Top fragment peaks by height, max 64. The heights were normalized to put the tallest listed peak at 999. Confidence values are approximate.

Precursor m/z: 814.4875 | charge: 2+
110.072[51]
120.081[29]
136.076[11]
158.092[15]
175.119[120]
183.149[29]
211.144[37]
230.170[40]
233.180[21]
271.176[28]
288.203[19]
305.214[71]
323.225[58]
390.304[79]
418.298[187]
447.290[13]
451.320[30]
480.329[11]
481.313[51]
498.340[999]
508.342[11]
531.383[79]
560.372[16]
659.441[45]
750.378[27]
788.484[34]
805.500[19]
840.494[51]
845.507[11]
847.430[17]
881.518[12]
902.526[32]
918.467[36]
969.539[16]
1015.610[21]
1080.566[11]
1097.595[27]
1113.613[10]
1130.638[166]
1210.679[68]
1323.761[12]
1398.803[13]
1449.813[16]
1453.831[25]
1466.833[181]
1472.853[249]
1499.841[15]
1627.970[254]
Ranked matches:
  (tmtpro)-IIQEGGIDPLLR: firm, 99%
Modifications: a TMTpro tag on the N-terminus
Mass error: -1.5 ppm
Matched intensity: 73%
Backbone bonds with an ion: 10 of 11
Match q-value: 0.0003
Protein's organism: Python bivittatus
Observed mass: 1626.960 Da
Residues whose order the peaks leave open: P9-L10
Fragment assignments: 158.092 (y1-NH3+) | 175.119 (y1+) | 183.149 (int. PL-CO) | 211.144 (int. PL) | 271.176 (y2-NH3+) | 288.203 (y2+) | 305.214 (intact tag) | 390.304 (a1+) | 418.298 (b1+) | 480.329 (y4-H2O+) | 481.313 (y4-NH3+) | 498.340 (y4+) | 531.383 (b2+) | 659.441 (b3+) | 788.484 (b4+) | 840.494 (y8+) | 845.507 (b5+) | 902.526 (b6+) | 969.539 (y9+) | 1015.610 (b7+) | 1080.566 (y10-NH3+) | 1097.595 (y10+) | 1113.613 (b8-NH3+) | 1130.638 (b8+) | 1210.679 (y11+) | 1627.970 (prec+)

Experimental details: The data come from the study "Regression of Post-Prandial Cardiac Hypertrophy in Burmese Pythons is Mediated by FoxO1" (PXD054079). The sample under study is from Python bivittatus. Sample conditions: material: heart ventricle tissue; mixed: pooled feeding timepoints (TMT multiplex). The protease here was trypsin. The mass spectrometer used for acquisition was Q Exactive HF-X. Fragment peaks have been charge-reduced to 1+ wherever their charge could be determined.